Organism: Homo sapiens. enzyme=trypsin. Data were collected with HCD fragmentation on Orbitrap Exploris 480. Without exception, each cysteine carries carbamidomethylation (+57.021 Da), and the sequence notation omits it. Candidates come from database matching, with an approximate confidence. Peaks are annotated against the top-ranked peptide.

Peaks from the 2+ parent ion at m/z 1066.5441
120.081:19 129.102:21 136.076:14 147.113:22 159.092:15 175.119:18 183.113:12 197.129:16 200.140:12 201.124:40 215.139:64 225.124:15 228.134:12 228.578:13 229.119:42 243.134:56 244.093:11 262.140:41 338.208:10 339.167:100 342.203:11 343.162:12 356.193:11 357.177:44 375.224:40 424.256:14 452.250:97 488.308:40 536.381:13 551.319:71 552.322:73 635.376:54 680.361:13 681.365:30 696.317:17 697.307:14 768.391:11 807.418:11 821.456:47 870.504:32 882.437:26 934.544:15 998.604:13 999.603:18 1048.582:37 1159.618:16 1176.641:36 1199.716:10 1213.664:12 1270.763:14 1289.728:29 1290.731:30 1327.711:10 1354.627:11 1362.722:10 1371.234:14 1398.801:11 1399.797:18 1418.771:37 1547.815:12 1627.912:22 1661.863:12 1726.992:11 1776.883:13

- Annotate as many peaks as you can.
  147.113 is y1 +K, 262.140 is y2 +D, 375.224 is y3 +L, 488.308 is y4 +L, 635.376 is y5 +F, 821.456 is y6 +W, 934.544 is y7 +L, 1048.582 is y8 +N, 1176.641 is y9 +Q, 1289.728 is y10 +L, 1418.771 is y11 +E, 1547.815 is y12 +E, 1661.863 is y13 +N, 1776.883 is y14 +D, 243.134 is b2 +EL, 129.102 is y1-H2O, 1159.618 is y9-NH3, 225.124 is b2-H2O, 338.208 is b3-H2O, 696.317 is b6-H2O, 697.307 is b6-NH3, 215.139 is a2, 200.140 is int NL-CO, 228.134 is int NL, 244.093 is int NE, 342.203 is int LLD, 343.162 is int LDN, 356.193 is int LQN, 120.081 is imm F, 159.092 is imm W, 1290.731 is y10 13C

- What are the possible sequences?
  ELLDNEELQNLWFLLDK
Confidence in the match: 0.99
Not ruled out: nothing close
Probably mixed in: DLQVSVESQQVQQVEVEATVKPELTAALR/3 at m/z 1065.57, with 175.119 is y1, 229.119 is b2, 357.177 is b3, 870.504 is y8, 998.604 is y9, 1398.801 is y13